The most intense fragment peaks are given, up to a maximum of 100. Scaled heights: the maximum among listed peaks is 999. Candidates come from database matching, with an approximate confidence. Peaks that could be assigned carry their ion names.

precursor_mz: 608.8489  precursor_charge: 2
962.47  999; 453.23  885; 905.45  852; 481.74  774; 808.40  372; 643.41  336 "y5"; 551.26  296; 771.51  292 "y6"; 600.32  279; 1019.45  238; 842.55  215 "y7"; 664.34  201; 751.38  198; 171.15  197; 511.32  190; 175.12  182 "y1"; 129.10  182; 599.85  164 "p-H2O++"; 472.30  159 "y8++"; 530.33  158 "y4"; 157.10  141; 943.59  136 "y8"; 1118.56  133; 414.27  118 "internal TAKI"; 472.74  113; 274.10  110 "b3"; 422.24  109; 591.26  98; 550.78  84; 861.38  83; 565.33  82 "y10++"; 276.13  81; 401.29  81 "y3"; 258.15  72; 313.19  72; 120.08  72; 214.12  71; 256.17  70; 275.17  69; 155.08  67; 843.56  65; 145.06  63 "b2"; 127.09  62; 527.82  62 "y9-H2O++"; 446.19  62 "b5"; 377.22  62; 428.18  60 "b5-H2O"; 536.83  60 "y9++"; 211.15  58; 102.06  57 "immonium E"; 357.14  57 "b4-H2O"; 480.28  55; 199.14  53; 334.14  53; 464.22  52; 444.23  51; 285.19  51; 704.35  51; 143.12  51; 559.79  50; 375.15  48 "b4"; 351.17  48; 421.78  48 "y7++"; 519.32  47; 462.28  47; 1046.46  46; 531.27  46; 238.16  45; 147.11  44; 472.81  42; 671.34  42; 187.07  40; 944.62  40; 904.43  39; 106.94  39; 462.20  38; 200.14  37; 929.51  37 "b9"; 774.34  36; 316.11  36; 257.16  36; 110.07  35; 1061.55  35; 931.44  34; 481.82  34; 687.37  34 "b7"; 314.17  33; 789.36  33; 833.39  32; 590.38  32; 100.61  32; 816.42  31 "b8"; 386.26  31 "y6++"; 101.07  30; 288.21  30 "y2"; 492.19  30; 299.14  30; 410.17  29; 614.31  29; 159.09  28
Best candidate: SGETAKIEIIR
Estimated probability: 0.99
Not ruled out: none
Modified residues: none
Calculated mass: 1215.6823 Da
Mass error: +0.8 ppm
Backbone bonds with an ion: 10 of 10
Protein: Type II and III secretion system protein (Amuc_1098, B2UR39)
Precursor neutral mass: 1215.683 Da
Looks chimeric with: VVDAEIVDDDK/2 at m/z 609.30, with 147.11 = y1, 199.14 = b2, 314.17 = b3, 492.19 = y4, 704.35 = y6, 833.39 = y7, 904.43 = y8, 1019.45 = y9

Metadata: In terms of species, the sample is from Akkermansia muciniphila ATCC BAA-835. Sample conditions: strain: MucT (ATCC BAA-835); material: cells; medium: basal medium; treatment: vehicle control; time: 21 h. Digested with trypsin. Instrument: Orbitrap Exploris 480; fragmentation: HCD.